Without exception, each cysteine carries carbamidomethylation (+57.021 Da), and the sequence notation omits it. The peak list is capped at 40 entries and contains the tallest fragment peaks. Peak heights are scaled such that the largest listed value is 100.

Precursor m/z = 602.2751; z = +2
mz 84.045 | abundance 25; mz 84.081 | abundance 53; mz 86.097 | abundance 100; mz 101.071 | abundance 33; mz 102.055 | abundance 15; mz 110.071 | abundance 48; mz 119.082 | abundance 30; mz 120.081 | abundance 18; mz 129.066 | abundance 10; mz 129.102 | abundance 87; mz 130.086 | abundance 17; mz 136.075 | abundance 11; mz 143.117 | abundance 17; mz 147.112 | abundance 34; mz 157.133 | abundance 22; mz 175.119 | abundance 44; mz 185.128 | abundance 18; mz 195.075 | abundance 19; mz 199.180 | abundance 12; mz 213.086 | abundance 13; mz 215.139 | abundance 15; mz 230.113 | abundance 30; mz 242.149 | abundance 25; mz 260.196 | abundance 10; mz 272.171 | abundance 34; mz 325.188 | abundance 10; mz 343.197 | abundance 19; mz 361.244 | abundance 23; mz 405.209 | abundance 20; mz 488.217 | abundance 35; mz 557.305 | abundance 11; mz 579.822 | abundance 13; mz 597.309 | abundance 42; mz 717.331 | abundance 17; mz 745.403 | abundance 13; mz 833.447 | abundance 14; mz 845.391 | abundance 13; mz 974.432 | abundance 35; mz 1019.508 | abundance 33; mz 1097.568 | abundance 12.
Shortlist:
1. TQEQCGVEPR (confidence 99%)
Modified residues: only the fixed ones | Calculated monoisotopic mass: 1202.5350 Da | Precursor error: +0.5 ppm | Protein match: Protein phosphatase 1 regulatory subunit 1A (Ppp1r1a, Q9ERT9) | Position in protein: 143-152 | Organism: Mus musculus | Measured neutral mass: 1202.536 Da
Annotated peaks:
- y1, 175.119
- y2, 272.171
- y5, 557.305
- y6, 717.331
- y7, 845.391
- y8, 974.432
- b2, 230.113
- b2-NH3, 213.086
- E-H2O immonium, 84.045
- Q immonium, 101.071
- E immonium, 102.055

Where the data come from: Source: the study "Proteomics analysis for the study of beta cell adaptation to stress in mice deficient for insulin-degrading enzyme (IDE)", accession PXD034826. Organism: Mus musculus. Islets (~100 per mouse) lysed in RIPA, ethanol-precipitated, reduced/alkylated (TCEP/CAA), trypsin digested; nanoLC on 50 cm C18 column, 180 min gradient, Q Exactive Plus, top-10 data-dependent HCD, triplicate injections. Sample details: strain: NOD; material: pancreatic islets. Enzymatic digestion was performed using trypsin. Fragment peaks have been charge-reduced to 1+ wherever their charge could be determined.